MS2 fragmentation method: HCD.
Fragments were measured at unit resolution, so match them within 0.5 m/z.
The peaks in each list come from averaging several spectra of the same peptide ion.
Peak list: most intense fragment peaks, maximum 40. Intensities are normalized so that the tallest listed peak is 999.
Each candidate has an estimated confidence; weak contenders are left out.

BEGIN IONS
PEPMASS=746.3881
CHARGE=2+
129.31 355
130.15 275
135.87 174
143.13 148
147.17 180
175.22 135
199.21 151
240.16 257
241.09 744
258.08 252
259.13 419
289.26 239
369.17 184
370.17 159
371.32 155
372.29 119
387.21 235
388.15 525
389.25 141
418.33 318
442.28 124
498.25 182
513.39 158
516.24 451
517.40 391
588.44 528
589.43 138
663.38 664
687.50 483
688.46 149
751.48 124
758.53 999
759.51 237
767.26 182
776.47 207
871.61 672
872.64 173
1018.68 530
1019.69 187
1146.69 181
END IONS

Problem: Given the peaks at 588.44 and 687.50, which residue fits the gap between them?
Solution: The observed gap, 99.06, agrees with the residue mass of valine (V), 99.07.

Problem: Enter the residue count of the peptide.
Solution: The peptide has 14 residues.

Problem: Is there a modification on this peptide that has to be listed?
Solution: No modifications to list.

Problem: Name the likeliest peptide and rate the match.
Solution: SEEQFLAVAVEAAK [0.99]

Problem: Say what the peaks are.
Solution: 147.17: y1+ +K; 289.26: y3+ +AA; 418.33: y4+ +E; 517.40: y5+ +V; 588.44: y6+ +A; 687.50: y7+ +V; 758.53: y8+ +A; 871.61: y9+ +L; 1018.68: y10+ +F; 1146.69: y11+ +Q; 199.21: b2-H2O+; 589.43: y6+ isotope; 688.46: y7+ isotope; 759.51: y8+ isotope; 872.64: y9+ isotope; 1019.69: y10+ isotope